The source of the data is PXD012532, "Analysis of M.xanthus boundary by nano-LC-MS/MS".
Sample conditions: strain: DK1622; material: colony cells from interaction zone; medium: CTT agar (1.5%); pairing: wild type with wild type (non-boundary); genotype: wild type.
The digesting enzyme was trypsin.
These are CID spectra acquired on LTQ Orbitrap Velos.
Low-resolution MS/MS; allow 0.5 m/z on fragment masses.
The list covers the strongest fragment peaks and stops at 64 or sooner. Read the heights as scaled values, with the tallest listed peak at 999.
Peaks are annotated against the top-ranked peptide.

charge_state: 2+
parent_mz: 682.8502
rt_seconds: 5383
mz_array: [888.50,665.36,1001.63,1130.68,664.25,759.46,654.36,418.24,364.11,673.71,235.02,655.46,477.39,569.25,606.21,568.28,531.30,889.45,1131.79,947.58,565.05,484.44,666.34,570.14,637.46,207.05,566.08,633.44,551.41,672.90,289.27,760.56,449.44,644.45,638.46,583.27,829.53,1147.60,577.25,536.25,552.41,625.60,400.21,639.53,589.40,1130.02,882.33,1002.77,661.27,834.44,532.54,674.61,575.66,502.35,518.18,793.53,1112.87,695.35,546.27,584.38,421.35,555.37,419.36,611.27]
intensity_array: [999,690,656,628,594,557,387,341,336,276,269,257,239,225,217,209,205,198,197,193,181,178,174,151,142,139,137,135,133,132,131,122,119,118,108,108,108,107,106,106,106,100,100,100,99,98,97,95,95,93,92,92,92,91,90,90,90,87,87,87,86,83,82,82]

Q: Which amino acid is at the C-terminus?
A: K, lysine.

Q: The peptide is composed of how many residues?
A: 12 residues.

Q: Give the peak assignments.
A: y_3 +AAK (289.27); y_4 +E (418.24); y_5 +L (531.30); y_6 +L (644.45); y_7 +D (759.46); y_8 +E (888.50); y_9 +L (1001.63); y_10 +E (1130.68); b_2 +YA (235.02); b_3 +E (364.11); b_4 +L (477.39); b_5 +E (606.21); b_7 +DL (834.44); b_8 +L (947.58); b_10 +EA (1147.60); y_4-H2O (400.21); a_2 (207.05); y_4 isotope (419.36); y_7 isotope (760.56); y_8 isotope (889.45); y_9 isotope (1002.77); y_10 isotope (1131.79)

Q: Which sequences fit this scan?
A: YAELEDLLEAAK
ID confidence: 99%

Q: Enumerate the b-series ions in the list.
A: b2, b3, b4, b5, b7, b8 and b10.